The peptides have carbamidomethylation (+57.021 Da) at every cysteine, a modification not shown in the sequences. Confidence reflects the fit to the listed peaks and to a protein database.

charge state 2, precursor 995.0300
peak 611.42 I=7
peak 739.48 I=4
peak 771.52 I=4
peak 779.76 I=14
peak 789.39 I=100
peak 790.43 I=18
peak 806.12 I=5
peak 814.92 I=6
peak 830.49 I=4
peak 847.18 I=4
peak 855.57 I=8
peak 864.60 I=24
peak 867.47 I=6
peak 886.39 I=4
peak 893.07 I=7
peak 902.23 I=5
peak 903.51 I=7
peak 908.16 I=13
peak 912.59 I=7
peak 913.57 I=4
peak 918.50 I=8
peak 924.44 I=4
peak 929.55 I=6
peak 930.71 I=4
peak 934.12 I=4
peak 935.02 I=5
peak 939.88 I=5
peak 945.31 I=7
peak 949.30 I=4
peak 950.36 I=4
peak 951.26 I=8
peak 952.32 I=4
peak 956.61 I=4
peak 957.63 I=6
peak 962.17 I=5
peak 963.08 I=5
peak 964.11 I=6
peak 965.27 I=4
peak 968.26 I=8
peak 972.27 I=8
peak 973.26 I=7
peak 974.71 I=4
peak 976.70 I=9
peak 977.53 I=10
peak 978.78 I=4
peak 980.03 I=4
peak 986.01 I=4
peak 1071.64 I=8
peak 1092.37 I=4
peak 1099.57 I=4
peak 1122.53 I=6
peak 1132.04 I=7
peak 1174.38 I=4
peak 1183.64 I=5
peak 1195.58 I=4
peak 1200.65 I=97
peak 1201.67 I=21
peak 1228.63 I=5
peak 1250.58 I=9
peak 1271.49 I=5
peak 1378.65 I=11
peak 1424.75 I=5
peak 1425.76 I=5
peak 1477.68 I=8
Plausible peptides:
* TPITVVKQGFEPPSFVGW, confident
Calculated mass: 1988.0407 Da | Precursor error: +2.4 ppm | Share of listed intensity explained: 54% | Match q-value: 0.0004 | Precursor neutral mass: 1988.045 Da
Annotation: y7 at 789.39 | y8 at 918.50 | y10 at 1122.53 | y11 at 1250.58 | y12 at 1378.65 | y13 at 1477.68 | b6 at 611.42 | b7 at 739.48 | b8 at 867.47 | b10 at 1071.64 | b11 at 1200.65 | b16^2+ at 864.60 | b11-NH3 at 1183.64 | y7 13C at 790.43 | b11 13C at 1201.67

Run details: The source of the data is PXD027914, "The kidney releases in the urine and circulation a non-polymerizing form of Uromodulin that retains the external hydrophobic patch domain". The biological material was derived from Homo sapiens. Recorded for this sample: method: Orbitrap Fusion Lumos, chymotrypsin digest, CID. The peptides result from digestion with chymotrypsin. MS2 fragmentation method: CID. Fragments were measured at unit resolution, so match them within 0.5 m/z.